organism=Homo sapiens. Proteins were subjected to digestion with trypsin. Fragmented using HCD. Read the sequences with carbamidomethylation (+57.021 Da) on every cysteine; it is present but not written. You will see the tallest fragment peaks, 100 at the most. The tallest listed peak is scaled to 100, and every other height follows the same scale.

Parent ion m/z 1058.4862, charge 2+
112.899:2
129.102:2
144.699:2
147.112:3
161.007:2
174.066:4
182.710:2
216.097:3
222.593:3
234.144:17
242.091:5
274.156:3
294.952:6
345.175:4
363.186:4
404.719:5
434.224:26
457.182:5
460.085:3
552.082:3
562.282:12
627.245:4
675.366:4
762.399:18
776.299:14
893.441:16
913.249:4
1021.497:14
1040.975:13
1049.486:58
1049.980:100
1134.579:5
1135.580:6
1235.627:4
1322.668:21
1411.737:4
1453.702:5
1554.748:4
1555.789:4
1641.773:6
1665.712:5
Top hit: W[Oxidation]GSQSTMSTLQMSLQAESK 0.99
Calculated monoisotopic mass: 2114.9613 Da
Mass error: -1.6 ppm
Protein match: C-type lectin domain family 14 member A (CLEC14A, Q86T13)
Protein positions: 349-367
Taxon: Homo sapiens
Measured neutral mass: 2114.958 Da
Residues whose order the peaks leave open: W1-Q4
Peak assignments:
129.10 y1-H2O
147.11 y1
216.10 int SQ
234.14 y2
242.09 b2-H2O
345.18 y3-H2O
363.19 y3
434.22 y4
457.18 b4-H2O
562.28 y5
675.37 y6
762.40 y7
776.30 b7-H2O
893.44 y8
1021.50 y9
1049.49 p-H2O²⁺
1049.98 p-NH3²⁺
1134.58 y10
1135.58 y10+i
1235.63 y11
1322.67 y12
1453.70 y13
1554.75 y14
1641.77 y15
1665.71 b15-NH3